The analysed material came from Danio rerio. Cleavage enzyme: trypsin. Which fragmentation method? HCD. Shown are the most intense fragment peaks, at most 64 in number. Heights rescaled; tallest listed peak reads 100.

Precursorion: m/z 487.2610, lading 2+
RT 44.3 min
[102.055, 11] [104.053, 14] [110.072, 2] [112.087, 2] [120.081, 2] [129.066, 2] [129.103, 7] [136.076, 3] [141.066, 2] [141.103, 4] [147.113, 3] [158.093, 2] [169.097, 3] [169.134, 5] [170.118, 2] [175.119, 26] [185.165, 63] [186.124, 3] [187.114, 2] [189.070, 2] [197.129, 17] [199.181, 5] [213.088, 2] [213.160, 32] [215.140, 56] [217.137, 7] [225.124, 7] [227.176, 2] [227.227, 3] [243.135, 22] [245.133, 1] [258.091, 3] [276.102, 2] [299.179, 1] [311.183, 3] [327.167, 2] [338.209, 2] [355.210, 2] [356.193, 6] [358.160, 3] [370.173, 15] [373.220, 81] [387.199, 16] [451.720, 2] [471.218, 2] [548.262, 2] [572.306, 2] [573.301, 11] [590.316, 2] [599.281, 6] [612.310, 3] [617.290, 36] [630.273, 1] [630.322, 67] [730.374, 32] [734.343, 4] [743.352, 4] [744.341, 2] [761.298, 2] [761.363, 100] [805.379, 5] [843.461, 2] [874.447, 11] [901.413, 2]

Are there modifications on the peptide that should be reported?
None.

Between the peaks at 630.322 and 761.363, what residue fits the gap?
Difference 131.041, in line with methionine (M) (residue mass 131.040).

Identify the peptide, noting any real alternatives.
VLMGSVPDR, 99%

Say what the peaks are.
immonium M	104.053
immonium R-NH3	112.087
y1-NH3	158.093
internal-VP-CO	169.134
y1	175.119
a2	185.165
internal-MG	189.070
internal-VP	197.129
internal-PD	213.088
b2	213.160
internal-LM-CO	217.137
internal-LM	245.133
internal-MGS-H2O	258.091
internal-MGS	276.102
y3-NH3	370.173
y3	387.199
y5	573.301
y6-H2O	612.310
y6	630.322
y7-H2O	743.352
y7-NH3	744.341
y7	761.363
y8	874.447

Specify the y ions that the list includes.
y1, y3, y5, y6, y7 and y8.